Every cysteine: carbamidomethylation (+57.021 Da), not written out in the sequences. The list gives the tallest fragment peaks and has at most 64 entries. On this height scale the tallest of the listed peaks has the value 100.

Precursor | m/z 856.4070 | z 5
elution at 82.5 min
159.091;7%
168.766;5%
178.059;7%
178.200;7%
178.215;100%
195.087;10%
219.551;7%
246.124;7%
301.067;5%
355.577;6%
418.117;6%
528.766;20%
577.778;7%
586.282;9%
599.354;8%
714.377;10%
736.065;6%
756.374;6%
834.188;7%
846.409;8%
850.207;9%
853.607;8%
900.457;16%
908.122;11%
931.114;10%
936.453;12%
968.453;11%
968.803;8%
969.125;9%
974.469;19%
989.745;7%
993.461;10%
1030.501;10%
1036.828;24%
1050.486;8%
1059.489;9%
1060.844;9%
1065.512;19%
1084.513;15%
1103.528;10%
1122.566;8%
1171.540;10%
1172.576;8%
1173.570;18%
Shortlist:
* GHQK[GG]EGYGLSWNSNLSGHLLSASDDHTVCLWDINAGPK (confidence 90%)
Calculated monoisotopic mass: 4276.9985 Da
Precursor mass error: +0.0 ppm
Intensity explained: 33%
Cleavages seen: 11 of 37
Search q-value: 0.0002
Organism: Homo sapiens
Residues the ladder does not order: G1-H2, Q3-L9, S13-L20, S21-H26, T27-V28, C29-L30, I33-K38
Ion assignments: immonium W = 159.091, b2 = 195.087, b10^2+ = 586.282, y6 = 599.354, y7 = 714.377, y8 = 900.457, y26^3+ = 936.453, b26^3+ = 969.125, y27^3+ = 974.469, y18^2+ = 993.461, y29^3+ = 1065.512, b9 = 1084.513, b10 = 1171.540, y10 = 1173.570

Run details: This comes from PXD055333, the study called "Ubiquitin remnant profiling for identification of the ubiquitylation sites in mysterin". The sample derives from Homo sapiens. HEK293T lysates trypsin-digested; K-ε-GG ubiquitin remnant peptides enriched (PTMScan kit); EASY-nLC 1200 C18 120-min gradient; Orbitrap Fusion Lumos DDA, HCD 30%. Recorded for this sample: strain: HEK293T; material: cells; genotype: mysterin RING finger mutant (H4014N) overexpression; extract: K-ε-GG ubiquitin remnant peptide enrichment. Proteins were subjected to digestion with trypsin. Tandem mass spectra were obtained on Orbitrap Fusion Lumos by means of HCD fragmentation.